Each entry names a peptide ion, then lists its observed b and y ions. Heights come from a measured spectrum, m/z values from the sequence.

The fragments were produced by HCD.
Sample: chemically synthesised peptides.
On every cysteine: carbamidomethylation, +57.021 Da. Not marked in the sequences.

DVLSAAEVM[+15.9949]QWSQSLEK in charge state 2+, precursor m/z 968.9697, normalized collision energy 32
147.11: 18 "y1"
215.10: 100 "b2"
276.16: 18 "y2"
328.19: 34 "b3"
389.24: 10 "y3"
415.22: 16 "b4"
476.27: 38 "y4"
486.26: 6 "b5"
557.29: 18 "b6"
604.33: 14 "y5"
686.34: 16 "b7"
691.36: 71 "y6"
877.44: 31 "y7"
1005.50: 34 "y8"
1152.54: 44 "y9"
1251.60: 33 "y10"
1380.65: 26 "y11"
1451.68: 24 "y12"
1522.72: 9 "y13"
1609.75: 17 "y14"

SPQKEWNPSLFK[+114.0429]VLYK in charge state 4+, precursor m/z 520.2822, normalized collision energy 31
147.11: 53 "y1"
185.09: 31 "b2"
261.67: 3 "y4(2+)"
310.18: 100 "y2"
313.15: 4 "b3"
342.21: 5 "y7(3+)"
378.69: 6 "b6(2+)"
382.74: 10 "y5(2+)"
403.57: 4 "y9(3+)"
423.26: 63 "y3"
435.71: 22 "b7(2+)"
441.25: 6 "b4"
456.27: 20 "y6(2+)"
484.24: 16 "b8(2+)"
512.81: 5 "y7(2+)"
522.33: 78 "y4"
527.75: 25 "b9(2+)"
556.33: 2 "y8(2+)"
570.29: 14 "b5"
584.29: 12 "b10(2+)"
589.33: 3 "y13(3+)"
604.86: 62 "y9(2+)"
657.83: 9 "b11(2+)"
664.36: 4 "y15(3+)"
756.37: 16 "b6"
764.47: 33 "y5"
778.90: 5 "b12(2+)"
828.43: 5 "b13(2+)"
870.41: 33 "b7"
911.53: 27 "y6"
1024.62: 10 "y7"
1054.50: 5 "b9"
1111.65: 6 "y8"
1167.58: 6 "b10"
1208.70: 2 "y9"
1314.65: 3 "b11"

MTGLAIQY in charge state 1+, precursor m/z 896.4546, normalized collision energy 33
182.08: 6 "y1"
233.10: 27 "b2"
290.12: 41 "b3"
310.14: 42 "y2"
403.20: 30 "b4"
423.22: 8 "y3"
474.24: 100 "b5"
587.32: 27 "b6"
715.38: 5 "b7"

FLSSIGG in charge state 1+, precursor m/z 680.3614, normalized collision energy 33
133.06: 2 "y2"
246.14: 25 "y3"
261.16: 100 "b2"
333.18: 5 "y4"
348.19: 28 "b3"
420.21: 6 "y5"
435.22: 23 "b4"
548.31: 3 "b5"
605.33: 2 "b6"

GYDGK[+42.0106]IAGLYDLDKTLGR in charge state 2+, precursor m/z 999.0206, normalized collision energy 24
175.12: 5 "y1"
221.09: 2 "b2"
232.14: 11 "y2"
345.22: 9 "y3"
446.27: 18 "y4"
563.25: 31 "b5"
574.37: 23 "y5"
661.36: 4 "y12(2+)"
676.33: 25 "b6"
689.39: 12 "y6"
717.90: 13 "y13(2+)"
747.37: 21 "b7"
802.48: 25 "y7"
802.95: 6 "y14(2+)"
804.39: 9 "b8"
831.46: 91 "y15(2+)"
888.98: 36 "y16(2+)"
917.51: 38 "y8"
970.51: 4 "y17(2+)"
1080.57: 59 "y9"
1193.65: 16 "y10"
1195.56: 11 "b11"
1250.67: 85 "y11"
1321.71: 100 "y12"
1423.67: 11 "b13"
1434.80: 40 "y13"

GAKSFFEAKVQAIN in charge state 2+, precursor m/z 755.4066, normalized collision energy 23
133.06: 12 "y1"
246.14: 18 "y2"
257.16: 12 "b3"
344.19: 12 "b4"
445.24: 6 "y4"
491.26: 12 "b5"
597.32: 12 "b11(2+)"
632.84: 29 "b12(2+)"
638.33: 18 "b6"
672.40: 6 "y6"
689.38: 100 "b13(2+)"
691.38: 12 "y12(2+)"
743.44: 18 "y7"
767.37: 12 "b7"
838.41: 12 "b8"
872.48: 12 "y8"
966.50: 6 "b9"
1019.55: 18 "y9"
1065.57: 12 "b10"
1166.62: 12 "y10"
1193.63: 6 "b11"
1253.65: 18 "y11"
1264.67: 6 "b12"